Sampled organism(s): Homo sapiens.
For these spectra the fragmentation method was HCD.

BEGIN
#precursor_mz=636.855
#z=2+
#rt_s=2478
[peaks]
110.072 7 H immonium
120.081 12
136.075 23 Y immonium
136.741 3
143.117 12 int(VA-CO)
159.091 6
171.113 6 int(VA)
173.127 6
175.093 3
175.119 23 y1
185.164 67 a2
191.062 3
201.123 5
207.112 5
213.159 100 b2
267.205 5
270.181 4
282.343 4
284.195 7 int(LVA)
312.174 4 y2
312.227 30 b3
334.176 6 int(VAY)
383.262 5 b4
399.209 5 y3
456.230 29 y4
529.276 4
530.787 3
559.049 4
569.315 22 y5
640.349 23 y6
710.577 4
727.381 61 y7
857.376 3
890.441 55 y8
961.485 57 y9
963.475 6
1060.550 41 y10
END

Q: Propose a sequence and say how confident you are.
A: VLVAYSALGSHR
Conf.: high, 99%

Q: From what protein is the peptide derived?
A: Aldo-keto reductase family 1 member C1 (AKR1C1, Q04828), residues 212 to 223; the same sequence is also encoded elsewhere (other genes: 1).

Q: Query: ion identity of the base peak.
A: The ion b2 accounts for m/z 213.159: the first 2 residues (VL), charge 1+.

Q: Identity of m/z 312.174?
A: For m/z 312.174, the assignment is y2: the last 2 residues (HR), charge 1+.